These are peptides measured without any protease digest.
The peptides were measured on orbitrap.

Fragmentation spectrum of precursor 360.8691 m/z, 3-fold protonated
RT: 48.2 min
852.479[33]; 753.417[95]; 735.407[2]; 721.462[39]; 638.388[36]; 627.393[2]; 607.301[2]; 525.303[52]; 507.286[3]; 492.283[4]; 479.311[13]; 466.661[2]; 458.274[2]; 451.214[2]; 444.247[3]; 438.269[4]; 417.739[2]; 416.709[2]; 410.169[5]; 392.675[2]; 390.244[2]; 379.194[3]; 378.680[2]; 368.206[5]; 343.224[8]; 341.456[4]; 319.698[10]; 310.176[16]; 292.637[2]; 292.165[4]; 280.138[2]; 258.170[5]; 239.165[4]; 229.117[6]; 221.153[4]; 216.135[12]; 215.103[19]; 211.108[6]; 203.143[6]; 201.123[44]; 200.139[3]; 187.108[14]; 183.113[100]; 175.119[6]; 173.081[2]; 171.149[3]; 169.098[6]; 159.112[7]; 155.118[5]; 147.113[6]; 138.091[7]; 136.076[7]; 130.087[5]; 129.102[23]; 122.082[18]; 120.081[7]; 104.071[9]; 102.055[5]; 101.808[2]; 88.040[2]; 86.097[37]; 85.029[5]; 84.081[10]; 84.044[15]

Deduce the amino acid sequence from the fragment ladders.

The precursor has m/z 360.8691 and charge 3+, which gives a neutral mass of 1079.585 Da.

y series, read from the C-terminus, beginning at water plus a proton (19.018):
y1 147.113: +128.095 = K
y2 310.176: +163.063 = Y
y3 438.269: +128.093 = K
y4 525.303: +87.034 = S
y5 638.388: +113.085 = L/I
y6 753.417: +115.029 = D
y7 852.479: +99.062 = V
MH+ - last y ion: 228.11 = maybe D + L/I, or E + V; order not shown

Reading, N- to C-terminus: (228.11 Da)VDLSKYK (unresolved stretches are given as masses). I and L are not distinguished.

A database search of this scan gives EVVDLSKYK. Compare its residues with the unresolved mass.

Gap 228.11 -> EV (228.111)
Calculated mass 1079.586 Da; observed 1079.585 Da.

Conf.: high
Interpreted peaks: {"immonium E-H2O": 84.044, "immonium K-NH3": 84.081, "immonium L/I": 86.097, "immonium D": 88.040, "a1+": 102.055, "y1-H2O+": 129.102, "y1-NH3+": 130.087, "immonium Y": 136.076, "y1+": 147.113, "internal-VD-CO": 187.108, "a2+": 201.123, "b2-H2O+": 211.108, "internal-VD": 215.103, "internal-SK": 216.135, "b2+": 229.117, "y2-H2O+": 292.165, "y2+": 310.176, "y5++": 319.698, "y6-H2O++": 368.206, "y7-H2O++": 417.739, "y3+": 438.269, "internal-DLSK": 444.247, "internal-LSKY": 492.283, "y4-H2O+": 507.286, "y4+": 525.303, "y5+": 638.388, "y6-H2O+": 735.407, "y6+": 753.417, "y7+": 852.479}